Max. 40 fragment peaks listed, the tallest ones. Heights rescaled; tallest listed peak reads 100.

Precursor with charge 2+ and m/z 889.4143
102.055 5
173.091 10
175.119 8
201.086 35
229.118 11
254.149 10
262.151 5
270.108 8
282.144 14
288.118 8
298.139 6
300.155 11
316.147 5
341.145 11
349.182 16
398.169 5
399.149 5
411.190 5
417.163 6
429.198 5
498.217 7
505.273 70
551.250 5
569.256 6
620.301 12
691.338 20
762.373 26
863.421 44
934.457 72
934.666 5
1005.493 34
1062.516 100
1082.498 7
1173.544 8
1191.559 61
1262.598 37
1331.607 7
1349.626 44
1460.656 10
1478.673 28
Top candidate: EAVESAEGAATAADGVSSR (prob. 99%)
Modified residues: none
Chemical formula: C70H116N22O32
Calculated monoisotopic mass: 1776.8126 Da
Error: +0.8 ppm
Intensity explained: 92%
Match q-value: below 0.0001
Protein match: Lsm12, putative (TGME49_232720, A0A125YLI2)
Protein's organism: Toxoplasma gondii
Stretches of unproven order: E1-A2, G15-V16
Ion assignments: 102.055 = a1; 173.091 = a2; 175.119 = y1; 201.086 = b2; 229.118 = internal VE; 262.151 = y2; 270.108 = internal ESA-H2O; 282.144 = b3-H2O; 288.118 = internal ESA; 300.155 = b3; 349.182 = y3; 411.190 = b4-H2O; 417.163 = internal ESAE; 429.198 = b4; 498.217 = b5-H2O; 505.273 = y5; 569.256 = b6-H2O; 620.301 = y6; 691.338 = y7; 762.373 = y8; 863.421 = y9; 934.457 = y10; 1005.493 = y11; 1062.516 = y12; 1173.544 = y13-H2O; 1191.559 = y13; 1262.598 = y14; 1331.607 = y15-H2O; 1349.626 = y15; 1460.656 = y16-H2O; 1478.673 = y16

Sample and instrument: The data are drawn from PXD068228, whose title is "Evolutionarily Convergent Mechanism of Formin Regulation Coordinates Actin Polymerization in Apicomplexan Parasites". Sample source (organism): Toxoplasma gondii ME49. Conditions of this sample: strain: ME49; extract: in-gel tryptic digest. Enzyme: trypsin. MS used: Orbitrap Eclipse.